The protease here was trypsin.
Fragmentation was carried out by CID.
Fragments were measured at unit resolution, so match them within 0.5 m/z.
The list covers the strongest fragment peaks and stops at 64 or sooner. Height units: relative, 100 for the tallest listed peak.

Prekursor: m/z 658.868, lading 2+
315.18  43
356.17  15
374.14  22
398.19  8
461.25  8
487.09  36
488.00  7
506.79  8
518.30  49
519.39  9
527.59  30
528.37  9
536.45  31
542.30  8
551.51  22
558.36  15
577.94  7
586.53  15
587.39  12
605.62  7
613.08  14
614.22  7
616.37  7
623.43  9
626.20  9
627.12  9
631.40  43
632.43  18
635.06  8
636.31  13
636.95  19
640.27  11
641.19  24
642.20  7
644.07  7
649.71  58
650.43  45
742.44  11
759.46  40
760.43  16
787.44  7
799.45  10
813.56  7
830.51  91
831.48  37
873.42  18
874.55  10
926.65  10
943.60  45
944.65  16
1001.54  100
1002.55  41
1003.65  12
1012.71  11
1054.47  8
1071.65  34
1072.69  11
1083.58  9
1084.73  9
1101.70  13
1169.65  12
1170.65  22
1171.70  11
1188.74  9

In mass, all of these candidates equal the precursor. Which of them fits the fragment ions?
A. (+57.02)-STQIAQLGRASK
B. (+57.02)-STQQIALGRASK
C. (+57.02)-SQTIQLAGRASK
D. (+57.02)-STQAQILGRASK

(+57.02)-STQIAQLGRASK, listed as A.

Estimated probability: 85%
Peaks accounted for: b3-H2O at 356.17; b3 at 374.14; y4 at 461.25; b9++ at 506.79; y5 at 518.30; y5 13C at 519.39; y10++ at 536.45; b10++ at 542.30; b5 at 558.36; y11-H2O++ at 577.94; y6 at 631.40; y6 13C at 632.43; precursor-H2O++ at 649.71; y7-NH3 at 742.44; y7 at 759.46; y7 13C at 760.43; b7 at 799.45; y8-NH3 at 813.56; y8 at 830.51; y8 13C at 831.48; y9 at 943.60; y9 13C at 944.65; b9 at 1012.71; y10 at 1071.65; y10 13C at 1072.69; b10 at 1083.58; b11 at 1170.65; b11 13C at 1171.70